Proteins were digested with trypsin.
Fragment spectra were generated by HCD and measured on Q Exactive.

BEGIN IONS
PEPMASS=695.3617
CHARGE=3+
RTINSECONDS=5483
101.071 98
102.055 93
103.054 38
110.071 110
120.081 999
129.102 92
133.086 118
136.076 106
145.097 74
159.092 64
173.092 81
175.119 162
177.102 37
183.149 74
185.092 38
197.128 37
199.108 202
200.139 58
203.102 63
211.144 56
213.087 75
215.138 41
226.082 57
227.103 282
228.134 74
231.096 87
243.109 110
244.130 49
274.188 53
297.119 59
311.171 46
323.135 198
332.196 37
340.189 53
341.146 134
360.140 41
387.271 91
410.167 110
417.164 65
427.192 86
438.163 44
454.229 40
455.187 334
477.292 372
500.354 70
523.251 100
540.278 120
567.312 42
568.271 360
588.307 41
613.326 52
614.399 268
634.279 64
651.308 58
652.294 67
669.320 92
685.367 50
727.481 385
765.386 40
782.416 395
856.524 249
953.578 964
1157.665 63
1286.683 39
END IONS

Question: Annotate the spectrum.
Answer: 101.071 immonium Q; 102.055 immonium E; 120.081 immonium F; 175.119 y1; 185.092 a2; 197.128 int(IT-H2O); 199.108 int(PE-CO); 200.139 int(NI-CO); 203.102 int(TE-CO); 213.087 b2; 215.138 int(IT); 227.103 int(PE); 228.134 int(NI); 231.096 int(TE); 243.109 int(QN); 274.188 y2; 323.135 b3-H2O; 340.189 int(PEI); 341.146 b3; 360.140 int(TEE); 387.271 y3; 417.164 int(TEEG); 427.192 a4; 438.163 b4-NH3; 454.229 int(PEIN); 455.187 b4; 477.292 y8++; 500.354 y4; 540.278 a5; 567.312 int(PEINL); 568.271 b5; 614.399 y5; 651.308 b6-H2O; 652.294 b6-NH3; 669.320 b6; 727.481 y6; 856.524 y7; 953.578 y8; 1157.665 y10

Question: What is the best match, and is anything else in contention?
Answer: (-17.03)-QTQNITEEGFPEINLLVR (confidence 0.99)